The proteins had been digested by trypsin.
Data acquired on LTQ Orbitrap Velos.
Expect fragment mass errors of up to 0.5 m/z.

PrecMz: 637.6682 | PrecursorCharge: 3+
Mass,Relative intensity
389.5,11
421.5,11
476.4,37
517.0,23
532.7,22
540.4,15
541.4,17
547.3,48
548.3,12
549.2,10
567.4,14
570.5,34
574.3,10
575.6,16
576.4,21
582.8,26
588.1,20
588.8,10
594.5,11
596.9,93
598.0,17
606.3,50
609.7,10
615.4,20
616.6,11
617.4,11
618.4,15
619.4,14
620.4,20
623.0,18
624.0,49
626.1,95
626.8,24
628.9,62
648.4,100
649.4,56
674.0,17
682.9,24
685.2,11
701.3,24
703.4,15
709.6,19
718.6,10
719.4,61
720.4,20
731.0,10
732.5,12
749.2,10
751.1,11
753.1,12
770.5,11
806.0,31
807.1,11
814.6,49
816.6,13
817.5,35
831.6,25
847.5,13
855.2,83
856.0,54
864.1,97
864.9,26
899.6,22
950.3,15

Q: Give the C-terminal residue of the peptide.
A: Arginine, R.

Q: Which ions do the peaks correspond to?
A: 648.4 is y6, 864.1 is y16^2, 596.9 is b11^2, 719.4 is y7, 814.6 is y15^2, 547.3 is y5 or y10^2, 476.4 is y4, 682.9 is b13^2, 899.6 is y17^2, 532.7 is b10^2, 720.4 is y7 13C, 847.5 is y8, 718.6 is b14^2

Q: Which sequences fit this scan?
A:
1) IAVNNHLGMNQATASLTR [99%]

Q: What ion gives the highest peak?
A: Peak at m/z 648.4, assigned y6: the last 6 residues (TASLTR), charge 1+.

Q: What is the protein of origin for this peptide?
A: Glutaredoxin domain-containing protein (BEMITA_LOCUS10695, A0A9P0ADJ5), residues 383 to 400.

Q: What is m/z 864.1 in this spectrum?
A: That's y16^2 at m/z 864.1, in other words the last 16 residues (VNNHLGMNQATASLTR), charge 2+.

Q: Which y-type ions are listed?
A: y4, y6, y7, y8, y15, y16 and y17.